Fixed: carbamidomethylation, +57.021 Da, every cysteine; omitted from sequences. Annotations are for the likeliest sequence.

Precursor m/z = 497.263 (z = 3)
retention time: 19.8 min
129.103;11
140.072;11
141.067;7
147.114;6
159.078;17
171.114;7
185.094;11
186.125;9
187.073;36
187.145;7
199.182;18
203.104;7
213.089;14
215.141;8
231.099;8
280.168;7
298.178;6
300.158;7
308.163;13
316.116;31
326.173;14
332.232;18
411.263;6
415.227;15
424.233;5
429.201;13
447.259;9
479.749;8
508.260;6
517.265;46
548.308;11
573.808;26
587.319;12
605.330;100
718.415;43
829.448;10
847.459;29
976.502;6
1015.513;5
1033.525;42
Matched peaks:
147.114: y1
332.232: y3
447.259: y4
548.308: y5
605.330: y6
718.415: y7
847.459: y8
424.233: y8²⁺
976.502: y9
1033.525: y10
517.265: y10²⁺
573.808: y11²⁺
231.099: b2
129.103: y1-H2O
587.319: y6-H2O
829.448: y8-H2O
415.227: y8-H2O²⁺
479.749: y9-H2O²⁺
1015.513: y10-H2O
508.260: y10-H2O²⁺
213.089: b2-H2O
326.173: b3-H2O
203.104: a2
141.067: int. GT-H2O
159.078: int. GT
171.114: int. IG
186.125: int. GK
187.073: int. GE
187.145: int. TI-CO
215.141: int. TI
300.158: int. IGE
316.116: int. GEE
429.201: int. IGEE
Best hit: ETIIGEEIGTDGKK, 99%
Chemical formula: C63H108N16O25
Cleavages seen: 11 of 13
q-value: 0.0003
Residues the ladder does not order: E1-T2, G12-K13

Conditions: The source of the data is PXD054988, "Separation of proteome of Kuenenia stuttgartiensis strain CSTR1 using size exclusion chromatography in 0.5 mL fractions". Sample origin: Candidatus Kuenenia stuttgartensis. Recorded for this sample: run type: fraction series; strain: CSTR1; material: cell extract; extract: size exclusion fraction F3 (0.5 mL); fraction: F3. Digestion of the proteins employed trypsin. Spectra from Orbitrap Fusion, fragmentation method HCD.